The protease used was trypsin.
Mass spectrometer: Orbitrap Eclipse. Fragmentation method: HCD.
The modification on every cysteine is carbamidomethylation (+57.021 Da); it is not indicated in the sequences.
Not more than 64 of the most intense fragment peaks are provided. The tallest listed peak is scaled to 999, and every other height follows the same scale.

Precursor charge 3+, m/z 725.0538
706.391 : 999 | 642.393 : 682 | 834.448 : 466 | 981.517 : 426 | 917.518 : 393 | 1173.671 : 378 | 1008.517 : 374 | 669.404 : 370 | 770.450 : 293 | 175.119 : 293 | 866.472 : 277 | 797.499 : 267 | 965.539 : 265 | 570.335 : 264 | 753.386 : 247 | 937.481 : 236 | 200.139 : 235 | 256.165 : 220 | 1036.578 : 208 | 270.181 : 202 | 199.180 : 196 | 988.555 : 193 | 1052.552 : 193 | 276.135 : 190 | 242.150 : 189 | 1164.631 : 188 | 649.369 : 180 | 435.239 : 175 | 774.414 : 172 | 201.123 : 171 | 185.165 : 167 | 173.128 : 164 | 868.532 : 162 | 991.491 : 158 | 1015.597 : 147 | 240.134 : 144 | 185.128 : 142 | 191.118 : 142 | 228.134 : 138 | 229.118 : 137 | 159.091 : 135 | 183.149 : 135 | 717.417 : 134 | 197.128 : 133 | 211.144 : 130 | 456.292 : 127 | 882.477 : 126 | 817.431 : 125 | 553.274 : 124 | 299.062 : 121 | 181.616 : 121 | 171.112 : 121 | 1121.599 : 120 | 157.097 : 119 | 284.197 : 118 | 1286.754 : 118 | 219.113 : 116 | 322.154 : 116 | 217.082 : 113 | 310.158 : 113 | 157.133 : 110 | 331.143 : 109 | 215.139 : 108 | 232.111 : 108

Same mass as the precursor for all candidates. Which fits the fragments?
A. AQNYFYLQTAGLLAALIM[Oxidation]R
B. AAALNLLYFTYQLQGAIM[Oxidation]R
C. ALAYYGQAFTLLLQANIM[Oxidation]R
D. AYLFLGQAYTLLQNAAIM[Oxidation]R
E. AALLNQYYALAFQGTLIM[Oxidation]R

The peptide is AALLNQYYALAFQGTLIM[Oxidation]R (E).

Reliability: very strong, 99%
Ion assignments:
m/z 175.119: y1
m/z 256.165: b3
m/z 322.154: y2
m/z 435.239: y3
m/z 642.393: y6-CH4SO
m/z 649.369: y5
m/z 706.391: y6
m/z 770.450: y7-CH4SO
m/z 774.414: b7
m/z 834.448: y7
m/z 917.518: y8-CH4SO
m/z 937.481: b8
m/z 981.517: y8
m/z 988.555: y9-CH4SO
m/z 991.491: b9-NH3
m/z 1008.517: b9
m/z 1052.552: y9
m/z 1121.599: b10
Further peaks fit a co-eluting peptide: VGLIDETANNKEEAIEKCVAFIGTFAKVNPLAR/5 at m/z 724.38, with b2 157.097, b3 270.181, y4 456.292, y5 570.335, y6 669.404, y7 797.499, y8 868.532, y9 1015.597, y11 1173.671, y12 1286.754